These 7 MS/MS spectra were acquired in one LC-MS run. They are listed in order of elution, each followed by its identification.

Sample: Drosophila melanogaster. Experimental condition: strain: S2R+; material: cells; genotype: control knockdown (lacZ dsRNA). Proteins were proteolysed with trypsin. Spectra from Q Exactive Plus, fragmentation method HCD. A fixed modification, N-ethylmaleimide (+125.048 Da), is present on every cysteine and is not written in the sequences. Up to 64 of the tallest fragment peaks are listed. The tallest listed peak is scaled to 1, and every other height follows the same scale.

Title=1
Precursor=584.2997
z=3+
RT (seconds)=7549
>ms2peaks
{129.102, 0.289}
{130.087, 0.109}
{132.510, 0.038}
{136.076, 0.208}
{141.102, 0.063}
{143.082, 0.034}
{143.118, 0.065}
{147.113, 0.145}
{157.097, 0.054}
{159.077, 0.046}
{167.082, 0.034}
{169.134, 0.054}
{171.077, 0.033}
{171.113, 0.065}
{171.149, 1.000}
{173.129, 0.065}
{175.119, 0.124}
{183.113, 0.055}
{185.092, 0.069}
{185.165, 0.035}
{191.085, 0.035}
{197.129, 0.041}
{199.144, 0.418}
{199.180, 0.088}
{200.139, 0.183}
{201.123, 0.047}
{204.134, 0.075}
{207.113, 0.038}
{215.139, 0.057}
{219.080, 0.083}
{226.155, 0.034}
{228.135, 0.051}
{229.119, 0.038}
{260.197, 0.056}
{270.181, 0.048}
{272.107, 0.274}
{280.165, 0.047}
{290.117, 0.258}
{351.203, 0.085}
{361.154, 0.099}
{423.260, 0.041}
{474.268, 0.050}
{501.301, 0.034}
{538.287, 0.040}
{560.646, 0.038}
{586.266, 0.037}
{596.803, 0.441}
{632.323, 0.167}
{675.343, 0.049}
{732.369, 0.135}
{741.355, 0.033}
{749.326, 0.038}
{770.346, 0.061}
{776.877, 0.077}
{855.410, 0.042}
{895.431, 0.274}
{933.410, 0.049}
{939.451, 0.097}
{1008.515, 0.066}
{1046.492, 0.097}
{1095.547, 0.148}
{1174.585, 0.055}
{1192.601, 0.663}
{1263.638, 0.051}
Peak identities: 129.10 y1-H2O, 130.09 y1-NH3, 136.08 imm. Y, 143.12 int(VA-CO), 147.11 y1, 157.10 int(PS-CO), 159.08 int(AS), 167.08 int(PS-H2O), 171.11 int(VA), 171.15 a2, 173.13 int(SI-CO), 183.11 int(SI-H2O), 185.09 int(PS), 191.09 int(SM-CO), 199.14 b2, 201.12 int(SI), 219.08 int(SM), 260.20 y2, 270.18 b3, 272.11 int(ASM-H2O), 290.12 int(ASM), 361.15 int(ASMA), 423.26 y3, 538.29 y4, 596.80 y10^2, 632.32 y11^2, 675.34 y5, 732.37 y6, 741.36 y13^2, 776.88 y14^2, 895.43 y7, 1008.52 y8, 1095.55 y9, 1174.59 y10-H2O, 1192.60 y10, 1263.64 y11
Match: VVASMAPSIYGHDYIK 99%
Bond coverage: 13 of 15; Protein match: DNA replication licensing factor Mcm2 (Mcm2, P49735)

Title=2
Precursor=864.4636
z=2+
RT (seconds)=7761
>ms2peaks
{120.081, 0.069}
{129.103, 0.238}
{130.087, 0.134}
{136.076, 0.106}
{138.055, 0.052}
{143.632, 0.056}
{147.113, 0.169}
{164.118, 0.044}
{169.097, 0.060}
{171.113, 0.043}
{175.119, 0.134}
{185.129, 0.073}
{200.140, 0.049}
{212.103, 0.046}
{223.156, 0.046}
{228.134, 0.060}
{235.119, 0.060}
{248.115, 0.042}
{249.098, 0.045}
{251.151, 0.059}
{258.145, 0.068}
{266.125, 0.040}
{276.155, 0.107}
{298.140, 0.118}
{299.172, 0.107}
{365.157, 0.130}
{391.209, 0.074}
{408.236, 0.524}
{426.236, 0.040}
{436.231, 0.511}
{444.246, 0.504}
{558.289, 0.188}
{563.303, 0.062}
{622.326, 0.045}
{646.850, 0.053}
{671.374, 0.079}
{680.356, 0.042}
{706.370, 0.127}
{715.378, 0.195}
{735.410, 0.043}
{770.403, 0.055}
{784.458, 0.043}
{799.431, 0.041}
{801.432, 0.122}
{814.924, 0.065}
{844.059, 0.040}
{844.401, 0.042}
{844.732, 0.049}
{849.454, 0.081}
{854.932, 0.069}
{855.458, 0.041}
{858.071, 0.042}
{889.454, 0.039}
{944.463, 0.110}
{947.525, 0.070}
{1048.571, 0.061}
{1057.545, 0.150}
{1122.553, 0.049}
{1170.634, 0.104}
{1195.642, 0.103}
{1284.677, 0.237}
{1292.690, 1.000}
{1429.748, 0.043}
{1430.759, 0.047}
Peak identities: 120.08 imm. F, 129.10 y1-H2O, 130.09 y1-NH3, 136.08 imm. Y, 147.11 y1, 169.10 int(PA), 171.11 b2, 200.14 int(LN-CO), 212.10 int(NP), 228.13 int(LN), 235.12 int(HP), 258.15 y2-H2O, 266.13 int(QH), 276.16 y2, 298.14 int(PAE), 299.17 b3, 408.24 a4, 426.24 y4-H2O, 436.23 b4, 444.25 y4, 558.29 y5, 622.33 int(PFTYI), 646.85 y11^2, 671.37 y6, 680.36 b6, 706.37 y12-H2O^2, 715.38 y12^2, 735.41 int(PFTYIL), 770.40 y13-H2O^2, 784.46 y7, 814.92 y14^2, 855.46 precursor-H2O^2, 944.46 b8, 947.53 y8, 1048.57 y9, 1057.55 b9, 1170.63 b10, 1195.64 y10, 1284.68 b11, 1292.69 y11, 1429.75 y12, 1430.76 y12 M+1
Match: VAQHPFTYILNPAEK 99%
Bond coverage: 13 of 14; Protein match: Tripeptidyl-peptidase 2 (TppII, Q9V6K1)

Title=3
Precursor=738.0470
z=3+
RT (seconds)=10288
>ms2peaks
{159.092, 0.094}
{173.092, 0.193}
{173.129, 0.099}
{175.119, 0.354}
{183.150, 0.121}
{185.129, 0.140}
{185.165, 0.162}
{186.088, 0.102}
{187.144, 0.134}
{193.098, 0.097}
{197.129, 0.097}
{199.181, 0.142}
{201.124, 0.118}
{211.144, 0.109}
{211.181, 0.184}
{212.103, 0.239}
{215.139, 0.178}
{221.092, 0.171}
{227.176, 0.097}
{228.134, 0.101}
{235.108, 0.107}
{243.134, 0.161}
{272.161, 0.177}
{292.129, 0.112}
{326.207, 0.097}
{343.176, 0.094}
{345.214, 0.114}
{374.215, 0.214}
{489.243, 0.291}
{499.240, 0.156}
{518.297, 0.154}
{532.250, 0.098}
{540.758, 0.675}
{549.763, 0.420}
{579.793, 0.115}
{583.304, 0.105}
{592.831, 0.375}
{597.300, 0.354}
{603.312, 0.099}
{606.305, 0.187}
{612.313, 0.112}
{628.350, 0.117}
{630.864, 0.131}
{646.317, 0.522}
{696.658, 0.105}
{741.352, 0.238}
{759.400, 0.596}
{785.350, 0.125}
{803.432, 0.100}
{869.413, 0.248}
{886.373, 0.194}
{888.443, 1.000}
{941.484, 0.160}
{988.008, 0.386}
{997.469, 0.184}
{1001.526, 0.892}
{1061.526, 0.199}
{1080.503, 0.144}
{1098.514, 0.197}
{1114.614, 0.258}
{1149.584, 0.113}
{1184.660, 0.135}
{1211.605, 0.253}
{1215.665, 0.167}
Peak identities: 175.12 y1, 343.18 b3, 579.79 b10^2, 941.48 y9, 1061.53 b9
Match: RADVYLLDDPLSAVDTHVGR 90%
Bond coverage: 5 of 19

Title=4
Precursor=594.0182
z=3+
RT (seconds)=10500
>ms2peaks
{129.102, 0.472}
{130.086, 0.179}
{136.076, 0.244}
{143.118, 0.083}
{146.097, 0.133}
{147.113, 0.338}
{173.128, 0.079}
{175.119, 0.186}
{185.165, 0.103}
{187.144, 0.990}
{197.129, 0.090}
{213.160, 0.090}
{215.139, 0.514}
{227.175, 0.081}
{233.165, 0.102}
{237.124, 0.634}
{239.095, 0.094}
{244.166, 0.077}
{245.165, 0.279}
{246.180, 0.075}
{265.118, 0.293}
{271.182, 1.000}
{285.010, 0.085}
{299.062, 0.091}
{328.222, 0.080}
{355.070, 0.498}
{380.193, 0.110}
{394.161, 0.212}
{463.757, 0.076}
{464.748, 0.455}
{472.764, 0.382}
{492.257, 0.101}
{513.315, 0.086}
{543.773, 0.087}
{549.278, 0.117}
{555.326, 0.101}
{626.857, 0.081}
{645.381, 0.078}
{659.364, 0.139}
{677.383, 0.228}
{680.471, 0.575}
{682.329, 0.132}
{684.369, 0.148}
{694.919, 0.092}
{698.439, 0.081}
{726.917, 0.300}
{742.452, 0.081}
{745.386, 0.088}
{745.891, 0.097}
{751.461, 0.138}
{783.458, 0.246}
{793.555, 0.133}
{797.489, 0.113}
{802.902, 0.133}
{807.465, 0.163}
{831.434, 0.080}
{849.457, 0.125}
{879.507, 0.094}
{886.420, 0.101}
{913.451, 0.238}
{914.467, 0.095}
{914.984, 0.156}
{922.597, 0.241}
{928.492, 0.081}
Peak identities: 129.10 y1-H2O, 130.09 y1-NH3, 147.11 y1, 187.14 a2, 197.13 b2-H2O, 215.14 b2, 328.22 b3, 626.86 y11^2, 645.38 y12-CH4SO^2, 677.38 y12^2, 694.92 y13-CH4SO^2, 726.92 y13^2, 742.45 y7, 751.46 y14-CH4SO^2, 783.46 y14^2, 879.51 y8
Match: TLIVTLM[Oxidation]LHSPVALQK 90%
Bond coverage: 7 of 15; Protein match: Exportin-2 (Cse1, Q9XZU1)

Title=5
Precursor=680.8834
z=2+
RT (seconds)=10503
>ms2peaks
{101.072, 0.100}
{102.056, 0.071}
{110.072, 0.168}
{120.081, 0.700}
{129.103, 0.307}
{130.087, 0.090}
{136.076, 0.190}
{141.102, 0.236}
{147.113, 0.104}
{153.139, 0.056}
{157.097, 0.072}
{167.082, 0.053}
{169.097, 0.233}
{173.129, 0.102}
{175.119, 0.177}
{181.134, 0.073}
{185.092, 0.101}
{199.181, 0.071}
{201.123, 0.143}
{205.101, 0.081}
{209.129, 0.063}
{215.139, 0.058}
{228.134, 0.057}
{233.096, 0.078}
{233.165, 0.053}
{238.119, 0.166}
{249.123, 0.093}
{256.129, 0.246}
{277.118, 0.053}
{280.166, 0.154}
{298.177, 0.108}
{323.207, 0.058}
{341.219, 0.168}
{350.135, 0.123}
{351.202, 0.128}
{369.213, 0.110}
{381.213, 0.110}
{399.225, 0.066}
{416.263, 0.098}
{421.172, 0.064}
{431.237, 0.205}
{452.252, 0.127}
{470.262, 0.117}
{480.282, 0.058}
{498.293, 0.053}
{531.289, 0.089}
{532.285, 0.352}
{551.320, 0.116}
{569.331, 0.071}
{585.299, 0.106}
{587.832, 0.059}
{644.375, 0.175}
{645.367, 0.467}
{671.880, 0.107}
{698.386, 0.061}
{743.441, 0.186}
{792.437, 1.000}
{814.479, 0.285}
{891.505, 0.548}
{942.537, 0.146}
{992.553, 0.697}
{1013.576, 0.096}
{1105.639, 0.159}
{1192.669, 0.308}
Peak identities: 120.08 imm. F, 141.10 a2, 157.10 int(PS-CO), 167.08 int(PS-H2O), 169.10 b2, 173.13 int(SL-CO), 175.12 y1, 185.09 int(PS), 201.12 int(SL), 215.14 int(LT), 228.13 a3, 238.12 b3-H2O, 256.13 b3, 280.17 int(PSL-H2O), 298.18 int(PSL), 341.22 a4, 351.20 b4-H2O, 369.21 b4, 399.23 int(PSLT), 431.24 y5, 452.25 b5-H2O, 470.26 b5, 498.29 int(PSLTV), 532.29 y6, 551.32 b6-H2O, 569.33 b6, 587.83 y12-H2O^2, 645.37 y7, 671.88 precursor-H2O^2, 698.39 b7-H2O, 792.44 y8, 891.51 y9, 992.55 y10, 1105.64 y11, 1192.67 y12
Match: APSLTVFLTGGAAR 99%
Bond coverage: 9 of 13
Probably mixed in: SDFAQAVIDAGLR/2 at m/z 681.85, with 350.14 b3, 416.26 y4, 421.17 b4, 531.29 y5, 644.38 y6, 743.44 y7, 814.48 y8, 942.54 y9, 1013.58 y10

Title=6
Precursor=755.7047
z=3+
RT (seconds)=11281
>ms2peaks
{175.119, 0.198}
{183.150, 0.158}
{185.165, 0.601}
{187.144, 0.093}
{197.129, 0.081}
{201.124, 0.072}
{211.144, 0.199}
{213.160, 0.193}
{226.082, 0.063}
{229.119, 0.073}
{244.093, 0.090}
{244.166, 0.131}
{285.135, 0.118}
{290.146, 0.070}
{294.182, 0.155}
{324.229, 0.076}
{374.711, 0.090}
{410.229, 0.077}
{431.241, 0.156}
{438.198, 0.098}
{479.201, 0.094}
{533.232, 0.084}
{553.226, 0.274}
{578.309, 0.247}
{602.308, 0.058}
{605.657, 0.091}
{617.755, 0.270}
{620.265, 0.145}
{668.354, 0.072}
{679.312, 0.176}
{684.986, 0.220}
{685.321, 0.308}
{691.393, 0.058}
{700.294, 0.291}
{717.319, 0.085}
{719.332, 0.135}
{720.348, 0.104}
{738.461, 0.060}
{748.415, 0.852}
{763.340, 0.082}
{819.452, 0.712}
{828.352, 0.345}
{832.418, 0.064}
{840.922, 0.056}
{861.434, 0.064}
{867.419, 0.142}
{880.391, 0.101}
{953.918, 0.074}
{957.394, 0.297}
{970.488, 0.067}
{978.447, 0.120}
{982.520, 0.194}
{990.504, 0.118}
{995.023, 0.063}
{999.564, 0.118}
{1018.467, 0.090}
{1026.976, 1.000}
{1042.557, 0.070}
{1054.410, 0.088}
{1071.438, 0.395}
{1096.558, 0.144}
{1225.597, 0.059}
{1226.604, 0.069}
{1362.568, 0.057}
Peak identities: 183.15 int(IP-CO), 185.17 a2, 211.14 int(IP), 213.16 b2, 244.09 int(DQ), 285.14 int(FH), 294.18 y2, 374.71 y6^2, 410.23 y7^2, 431.24 y3, 438.20 int(PPDQ), 553.23 int(PPDQD), 578.31 y4, 684.99 y17^3, 685.32 y17^3 M+1, 691.39 y5, 700.29 int(PPDQDF), 748.42 y6, 819.45 y7, 978.45 y16^2, 982.52 y8, 1018.47 y17-NH3^2, 1026.98 y17^2, 1096.56 y9, 1225.60 y10, 1226.60 y10 M+1
Match: VIPPDQDFQENYAGIFHFK 99%
Bond coverage: 11 of 18; Protein match: Calpain-B (CalpB, Q9VT65)

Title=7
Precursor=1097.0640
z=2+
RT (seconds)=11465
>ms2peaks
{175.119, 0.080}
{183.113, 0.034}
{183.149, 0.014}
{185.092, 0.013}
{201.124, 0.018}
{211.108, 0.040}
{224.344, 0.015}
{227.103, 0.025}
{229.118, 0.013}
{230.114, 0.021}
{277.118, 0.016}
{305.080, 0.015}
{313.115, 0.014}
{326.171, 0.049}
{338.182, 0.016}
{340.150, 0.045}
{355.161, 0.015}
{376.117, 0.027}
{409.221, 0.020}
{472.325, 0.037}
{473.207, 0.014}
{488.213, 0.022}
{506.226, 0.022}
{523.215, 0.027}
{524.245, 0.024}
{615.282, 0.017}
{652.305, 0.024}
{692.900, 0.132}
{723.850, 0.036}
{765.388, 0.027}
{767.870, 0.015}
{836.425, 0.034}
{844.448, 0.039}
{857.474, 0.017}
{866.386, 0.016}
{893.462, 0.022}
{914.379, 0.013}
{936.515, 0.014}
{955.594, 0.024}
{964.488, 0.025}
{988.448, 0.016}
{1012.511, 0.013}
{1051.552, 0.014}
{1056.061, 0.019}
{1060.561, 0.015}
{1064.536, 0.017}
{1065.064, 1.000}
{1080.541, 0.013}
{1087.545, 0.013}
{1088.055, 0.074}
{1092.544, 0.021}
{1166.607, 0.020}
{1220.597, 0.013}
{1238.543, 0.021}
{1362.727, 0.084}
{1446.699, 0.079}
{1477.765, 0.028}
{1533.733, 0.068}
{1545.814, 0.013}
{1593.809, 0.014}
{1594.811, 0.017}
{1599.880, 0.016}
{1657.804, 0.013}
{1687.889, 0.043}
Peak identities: 175.12 y1, 183.11 b2-H2O, 201.12 b2, 472.33 y4, 488.21 b5-H2O, 506.23 b5, 692.90 y13^2, 844.45 y16^2, 955.59 y9, 1065.06 precursor-CH4SO^2, 1088.06 precursor-H2O^2, 1238.54 b12, 1657.80 b17-CH4SO, 1687.89 y16
Match: SLAM[Oxidation]SSTDTGRDLAAVEALIR 90%
Bond coverage: 6 of 20; Protein match: Karst, isoform E (kst, A8JNJ6)